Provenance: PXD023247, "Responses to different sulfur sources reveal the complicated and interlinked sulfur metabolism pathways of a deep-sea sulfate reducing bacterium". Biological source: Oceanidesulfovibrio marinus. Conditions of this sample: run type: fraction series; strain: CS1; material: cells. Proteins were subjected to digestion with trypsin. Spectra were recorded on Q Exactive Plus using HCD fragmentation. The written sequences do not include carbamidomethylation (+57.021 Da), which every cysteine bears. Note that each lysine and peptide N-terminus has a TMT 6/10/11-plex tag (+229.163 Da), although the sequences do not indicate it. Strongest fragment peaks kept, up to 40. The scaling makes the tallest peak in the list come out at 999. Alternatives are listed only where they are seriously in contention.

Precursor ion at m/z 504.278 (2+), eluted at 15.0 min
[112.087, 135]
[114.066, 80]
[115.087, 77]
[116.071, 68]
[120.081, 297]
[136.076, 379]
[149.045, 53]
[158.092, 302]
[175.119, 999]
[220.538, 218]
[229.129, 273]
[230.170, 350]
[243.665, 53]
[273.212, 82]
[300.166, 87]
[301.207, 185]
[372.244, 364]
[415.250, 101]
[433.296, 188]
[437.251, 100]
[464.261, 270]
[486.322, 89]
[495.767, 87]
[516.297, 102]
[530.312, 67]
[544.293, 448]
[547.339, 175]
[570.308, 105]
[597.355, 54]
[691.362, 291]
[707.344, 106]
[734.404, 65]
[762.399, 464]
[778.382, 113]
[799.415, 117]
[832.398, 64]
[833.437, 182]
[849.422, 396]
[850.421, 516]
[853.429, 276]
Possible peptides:
1. ANEFAAR 0.99
Modifications: only the fixed ones; Intensity explained: 58%; Backbone bonds with an ion: 6 of 6; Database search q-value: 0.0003; Organism: Oceanidesulfovibrio marinus; Measured neutral mass: 1006.541 Da
Assignments: 175.119 (y1) | 464.261 (y4) | 707.344 (y6) | 301.207 (b1) | 415.250 (b2) | 544.293 (b3) | 691.362 (b4) | 762.399 (b5) | 833.437 (b6) | 158.092 (y1-NH3) | 229.129 (y2-NH3) | 300.166 (y3-NH3) | 273.212 (a1) | 516.297 (a3) | 734.404 (a5) | 495.767 (prec-NH3++) | 112.087 (R-NH3 immonium) | 120.081 (F immonium) | 230.170 (tag ion)